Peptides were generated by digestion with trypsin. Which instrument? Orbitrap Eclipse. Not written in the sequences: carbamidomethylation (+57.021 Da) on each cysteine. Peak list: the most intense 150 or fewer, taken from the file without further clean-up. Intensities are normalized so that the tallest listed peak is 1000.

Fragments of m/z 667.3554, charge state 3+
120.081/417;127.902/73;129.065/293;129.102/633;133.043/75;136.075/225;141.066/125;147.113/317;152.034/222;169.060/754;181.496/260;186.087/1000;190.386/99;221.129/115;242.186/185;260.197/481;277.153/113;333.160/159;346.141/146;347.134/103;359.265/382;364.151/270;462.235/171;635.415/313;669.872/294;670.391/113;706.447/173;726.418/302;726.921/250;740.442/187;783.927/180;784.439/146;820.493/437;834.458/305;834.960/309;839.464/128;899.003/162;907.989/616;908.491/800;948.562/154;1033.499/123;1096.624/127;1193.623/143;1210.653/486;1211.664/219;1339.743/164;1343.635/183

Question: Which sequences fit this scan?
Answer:
1. GQFTDLKDFQNAYIVLK (99%)

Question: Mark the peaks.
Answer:
y1: 147.113
y2: 260.197
y3: 359.265
y5: 635.415
y6: 706.447
y7: 820.493
y8: 948.562
y10: 1210.653
y11++: 669.872
y12++: 726.418
y13++: 783.927
y14++: 834.458
y15++: 907.989
b2: 186.087
b3: 333.160
y1-H2O: 129.102
y2-H2O: 242.186
y10-NH3: 1193.623
b2-NH3: 169.060
YI internal: 277.153
FTD-H2O internal: 346.141
FTD internal: 364.151
NAYI internal: 462.235
imm. F: 120.081
imm. Y: 136.075
y12++ M+1: 726.921
y14++ M+1: 834.960
y15++ M+1: 908.491
y10 M+1: 1211.664

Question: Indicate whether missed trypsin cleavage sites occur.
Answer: Yes, 1: after K7.